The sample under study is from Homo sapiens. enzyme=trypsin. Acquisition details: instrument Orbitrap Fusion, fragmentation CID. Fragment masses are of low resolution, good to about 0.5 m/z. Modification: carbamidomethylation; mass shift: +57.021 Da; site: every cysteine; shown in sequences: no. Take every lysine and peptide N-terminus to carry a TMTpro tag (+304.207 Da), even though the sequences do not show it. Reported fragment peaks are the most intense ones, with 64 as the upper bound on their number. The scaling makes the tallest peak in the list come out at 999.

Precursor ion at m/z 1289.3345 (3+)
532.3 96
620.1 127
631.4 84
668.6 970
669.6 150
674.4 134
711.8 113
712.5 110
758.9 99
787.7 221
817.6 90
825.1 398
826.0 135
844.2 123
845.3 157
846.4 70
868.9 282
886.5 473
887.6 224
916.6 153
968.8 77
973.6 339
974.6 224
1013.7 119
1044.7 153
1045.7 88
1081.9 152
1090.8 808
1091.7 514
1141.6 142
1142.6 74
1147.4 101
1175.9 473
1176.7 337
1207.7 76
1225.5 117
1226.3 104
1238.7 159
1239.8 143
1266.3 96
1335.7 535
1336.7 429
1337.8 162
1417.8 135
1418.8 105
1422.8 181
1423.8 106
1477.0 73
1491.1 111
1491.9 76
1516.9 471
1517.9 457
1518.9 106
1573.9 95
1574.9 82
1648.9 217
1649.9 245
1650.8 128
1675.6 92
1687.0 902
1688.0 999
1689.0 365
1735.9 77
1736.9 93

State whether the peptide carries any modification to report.
The answer is no.

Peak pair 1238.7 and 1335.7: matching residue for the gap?
That is a gap of 97.0, so it matches proline (P) (residue mass 97.1).

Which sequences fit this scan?
QVVSVVQDEEVGLPFEASPESPPPASPDGVTEIR (prob. 99%)

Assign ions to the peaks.
674.4: y(6)+ | 886.5: y(8)+ | 973.6: y(9)+ | 1141.6: y(11)+ | 1238.7: y(12)+ | 620.1: y(12)++ | 1335.7: y(13)+ | 668.6: y(13)++ | 1422.8: y(14)+ | 711.8: y(14)++ | 1648.9: y(16)+ | 825.1: y(16)++ | 1735.9: y(17)+ | 868.9: y(17)++ | 968.8: y(19)++ | 1090.8: y(21)++ | 1147.4: y(22)++ | 1175.9: y(23)++ | 1225.5: y(24)++ | 532.3: b(2)+ | 631.4: b(3)+ | 817.6: b(5)+ | 916.6: b(6)+ | 1044.7: b(7)+ | 1417.8: b(10)+ | 1516.9: b(11)+ | 1573.9: b(12)+ | 1687.0: b(13)+ | 1266.3: b(21)++ | 1491.1: b(26)++ | 887.6: y(8)+ M+1 | 974.6: y(9)+ M+1 | 1045.7: b(7)+ M+1 | 1142.6: y(11)+ M+1 | 1239.8: y(12)+ M+1 | 1336.7: y(13)+ M+1 | 1418.8: b(10)+ M+1 | 1423.8: y(14)+ M+1 | 1517.9: b(11)+ M+1 | 1649.9: y(16)+ M+1 | 1688.0: b(13)+ M+1 | 1736.9: y(17)+ M+1

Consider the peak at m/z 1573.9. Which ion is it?
m/z 1573.9 is labelled b(12)+, which refers to the first 12 residues (QVVSVVQDEEVG), charge 1+.